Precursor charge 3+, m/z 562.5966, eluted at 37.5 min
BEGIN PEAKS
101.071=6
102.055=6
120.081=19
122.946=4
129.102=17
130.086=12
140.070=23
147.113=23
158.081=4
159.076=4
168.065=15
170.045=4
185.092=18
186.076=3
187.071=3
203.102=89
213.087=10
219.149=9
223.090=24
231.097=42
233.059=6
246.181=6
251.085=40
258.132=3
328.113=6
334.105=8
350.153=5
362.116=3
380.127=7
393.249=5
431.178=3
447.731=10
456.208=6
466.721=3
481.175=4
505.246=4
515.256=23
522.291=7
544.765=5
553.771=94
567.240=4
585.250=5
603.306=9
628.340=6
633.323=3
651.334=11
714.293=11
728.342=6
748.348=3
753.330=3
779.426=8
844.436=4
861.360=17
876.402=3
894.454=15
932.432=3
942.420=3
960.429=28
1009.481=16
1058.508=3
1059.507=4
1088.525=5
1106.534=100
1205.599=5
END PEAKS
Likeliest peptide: TECFVPDDKEEFVK (99%)
Modifications: none
Elemental formula: C75H112N16O26S
Matched intensity: 76%
Bond coverage: 12 of 13
Protein match: Myosin-6 (MYH6, P13533)
Residues: 35-48
Organism: Homo sapiens
Measured neutral mass: 1684.768 Da
Order taken from the database: T1-E2
Assignments: [(1106.534, "y_9"), (553.771, "y_9 2+"), (203.102, "a_2"), (231.097, "b_2"), (251.085, "int. CF"), (223.090, "int. CF-CO"), (147.113, "y_1"), (120.081, "imm(F)"), (129.102, "y_1-H2O"), (1009.481, "y_8"), (894.454, "y_7"), (130.086, "y_1-NH3"), (651.334, "y_5"), (714.293, "int. PDDKEE"), (213.087, "b_2-H2O"), (447.731, "y_7 2+"), (603.306, "y_10 2+"), (334.105, "b_3"), (779.426, "y_6"), (522.291, "y_4"), (380.127, "int. ECF"), (728.342, "y_12 2+"), (456.208, "int. PDDK"), (102.055, "imm(E)"), (328.113, "int. PDD"), (233.059, "int. EC"), (246.181, "y_2"), (1088.525, "y_9-H2O"), (350.153, "int. CFV"), (544.765, "y_9-H2O 2+"), (585.250, "int. PDDKE"), (1205.599, "y_10"), (393.249, "y_3"), (481.175, "b_4"), (505.246, "y_8 2+"), (633.323, "y_5-H2O"), (362.116, "int. ECF-H2O")]

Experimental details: The sample comes from Homo sapiens. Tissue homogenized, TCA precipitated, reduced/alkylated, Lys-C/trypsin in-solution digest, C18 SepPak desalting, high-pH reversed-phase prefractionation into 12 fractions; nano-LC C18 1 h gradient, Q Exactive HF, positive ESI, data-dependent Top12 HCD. Conditions of this sample: material: right atrium biopsy; clinical group: mitral valve regurgitation; fraction: 1. The proteins had been digested by trypsin. Fragmentation was carried out by HCD.